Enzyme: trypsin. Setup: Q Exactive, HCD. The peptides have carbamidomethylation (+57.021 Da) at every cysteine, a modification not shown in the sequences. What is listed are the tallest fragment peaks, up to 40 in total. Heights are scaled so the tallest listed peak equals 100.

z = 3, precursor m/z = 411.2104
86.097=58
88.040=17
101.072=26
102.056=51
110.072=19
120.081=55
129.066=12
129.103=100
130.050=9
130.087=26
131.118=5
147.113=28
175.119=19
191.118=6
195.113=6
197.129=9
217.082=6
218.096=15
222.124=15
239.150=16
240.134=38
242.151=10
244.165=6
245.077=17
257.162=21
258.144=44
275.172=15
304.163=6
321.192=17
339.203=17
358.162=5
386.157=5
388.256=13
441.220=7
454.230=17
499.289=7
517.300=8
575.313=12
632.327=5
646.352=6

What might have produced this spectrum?
QKVDEDEIQK
Confidence in the match: almost certain, 99%

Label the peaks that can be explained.
| m/z | ion |
|---|---|
| 129.10 | y1-H2O |
| 86.10 | Imm-L/I |
| 102.06 | Imm-E |
| 258.14 | y2-NH3 |
| 240.13 | b2-NH3 |
| 147.11 | y1 |
| 130.09 | y1-NH3 |
| 101.07 | a1 |
| 257.16 | b2 |
| 88.04 | Imm-D |
| 454.23 | b4-NH3 |
| 245.08 | DE internal |
| 339.20 | b3-NH3 |
| 239.15 | b2-H2O |
| 275.17 | y2 |
| 388.26 | y3 |
| 242.15 | IQ internal |
| 517.30 | y4 |
| 499.29 | y4-H2O |
| 217.08 | DE-CO internal |
| 632.33 | y5 |
| 358.16 | DEI internal |

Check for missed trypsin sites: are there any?
1 in total, after K2.

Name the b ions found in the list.
b2.

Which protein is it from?
Transcription initiation factor TFIID subunit 11 (TAF11, Q15544), residues 96 to 105.

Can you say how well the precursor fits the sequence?
Compared with the calculated m/z (411.2103), the error amounts to +0.1 ppm.